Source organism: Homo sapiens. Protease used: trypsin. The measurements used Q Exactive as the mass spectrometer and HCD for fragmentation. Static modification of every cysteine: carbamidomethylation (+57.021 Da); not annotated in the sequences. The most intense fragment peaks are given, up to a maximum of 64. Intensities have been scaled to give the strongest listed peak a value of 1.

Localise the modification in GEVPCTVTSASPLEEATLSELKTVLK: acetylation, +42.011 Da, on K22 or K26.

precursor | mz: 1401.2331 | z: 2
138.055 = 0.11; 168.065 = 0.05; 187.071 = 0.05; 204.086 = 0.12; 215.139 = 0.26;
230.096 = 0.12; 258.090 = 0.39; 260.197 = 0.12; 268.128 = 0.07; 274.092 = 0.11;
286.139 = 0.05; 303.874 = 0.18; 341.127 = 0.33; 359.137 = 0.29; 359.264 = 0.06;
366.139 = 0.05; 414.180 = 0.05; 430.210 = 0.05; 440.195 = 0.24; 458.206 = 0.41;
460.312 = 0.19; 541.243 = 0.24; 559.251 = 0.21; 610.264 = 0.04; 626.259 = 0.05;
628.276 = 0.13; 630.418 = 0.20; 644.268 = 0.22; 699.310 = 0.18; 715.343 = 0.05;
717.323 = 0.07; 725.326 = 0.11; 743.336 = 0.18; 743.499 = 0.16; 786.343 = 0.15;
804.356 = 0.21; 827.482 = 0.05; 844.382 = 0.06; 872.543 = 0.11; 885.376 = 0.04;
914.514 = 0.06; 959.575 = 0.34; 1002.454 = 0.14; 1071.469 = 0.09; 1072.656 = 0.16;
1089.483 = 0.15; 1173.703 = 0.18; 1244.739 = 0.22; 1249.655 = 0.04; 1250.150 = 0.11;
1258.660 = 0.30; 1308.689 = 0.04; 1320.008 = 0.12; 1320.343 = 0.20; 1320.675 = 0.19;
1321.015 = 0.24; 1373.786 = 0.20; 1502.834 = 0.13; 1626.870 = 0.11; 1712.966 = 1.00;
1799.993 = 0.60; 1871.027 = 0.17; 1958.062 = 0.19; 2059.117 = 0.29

Answer: K22 (GEVPCTVTSASPLEEATLSELK[Acetyl]TVLK). A fit to y2 at 260.197, y3 at 359.264 and y4 at 460.312 is obtained with K22 and not with K26.

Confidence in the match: 90%
Peak annotations: {"y15": 1712.966, "y16": 1799.993, "int(VPCT)": 458.206, "int(PC)": 258.090, "y8": 959.575, "int(PCT-H2O)": 341.127, "y23++": 1258.660, "int(PCT)": 359.137, "y19": 2059.117, "int(TL)": 215.139, "b6": 644.268, "y11": 1244.739, "int(PCTVT)": 559.251, "y5": 630.418, "y12": 1373.786, "y18": 1958.062, "y4": 460.312, "b7": 743.336, "y10": 1173.703, "y17": 1871.027, "y6": 743.499, "y9": 1072.656, "b11": 1089.483, "b10": 1002.454, "y13": 1502.834, "int(PC-CO)": 230.096, "y2": 260.197, "b7-H2O": 725.326, "y7": 872.543, "y23-NH3++": 1250.150, "b11-H2O": 1071.469, "b3-H2O": 268.128, "y3": 359.264, "b8": 844.382, "b3": 286.139, "b6-H2O": 626.259, "a7": 715.343, "b2": 187.071, "y23-H2O++": 1249.655}